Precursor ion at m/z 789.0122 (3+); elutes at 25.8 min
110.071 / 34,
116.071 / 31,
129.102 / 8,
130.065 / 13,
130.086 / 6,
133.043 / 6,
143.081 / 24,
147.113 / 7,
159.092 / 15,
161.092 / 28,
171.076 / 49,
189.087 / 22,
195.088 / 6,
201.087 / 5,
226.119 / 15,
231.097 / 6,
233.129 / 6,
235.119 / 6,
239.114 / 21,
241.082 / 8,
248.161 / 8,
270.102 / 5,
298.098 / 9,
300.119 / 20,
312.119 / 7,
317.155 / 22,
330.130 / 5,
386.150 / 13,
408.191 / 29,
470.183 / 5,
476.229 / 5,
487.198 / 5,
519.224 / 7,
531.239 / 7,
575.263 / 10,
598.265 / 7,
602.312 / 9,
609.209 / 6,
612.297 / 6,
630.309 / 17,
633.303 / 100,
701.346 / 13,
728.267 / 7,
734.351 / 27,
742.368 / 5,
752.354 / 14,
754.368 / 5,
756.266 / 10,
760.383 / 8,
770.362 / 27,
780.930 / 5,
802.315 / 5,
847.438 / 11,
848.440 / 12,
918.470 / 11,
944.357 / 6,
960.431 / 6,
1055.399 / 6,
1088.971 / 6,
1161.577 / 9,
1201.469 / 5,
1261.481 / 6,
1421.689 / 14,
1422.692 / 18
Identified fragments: 147.113 y1; 248.161 y2; 408.191 y3; 633.303 y5; 317.155 y5++; 734.351 y6; 847.438 y7; 918.470 y8; 1161.577 y10; 1421.689 y12; 1088.971 y18++; 189.087 b2; 1261.481 b11; 129.102 y1-H2O; 130.086 y1-NH3; 116.071 y2-NH3++; 519.224 y4-NH3; 171.076 b2-H2O; 300.119 b3-H2O; 161.092 a2; 201.087 internal EA; 226.119 internal PQ; 231.097 internal TE; 235.119 internal HP; 270.102 internal C[Carbamidomethyl]H-CO; 298.098 internal C[Carbamidomethyl]H; 312.119 internal EEA-H2O; 330.130 internal EEA; 386.150 internal PQC[Carbamidomethyl]; 487.198 internal TPQC[Carbamidomethyl]; 575.263 internal PYGWA; 110.071 Imm-H; 133.043 Imm-C(cam); 159.092 Imm-W; 848.440 y7 13C; 1422.692 y12 13C
Rank 1: STEEAEC[Carbamidomethyl]HPYGWALTPQC[Carbamidomethyl]TK (very high)
Formula: C101H149N27O35S2; Error: -0.1 ppm; Share of listed intensity explained: 69%; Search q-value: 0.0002; Order not shown by the fragments: S1-T2, E3-H8, P9-Y10, P16-Q17

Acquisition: Enzyme: trypsin. Note that the instrument was Q Exactive.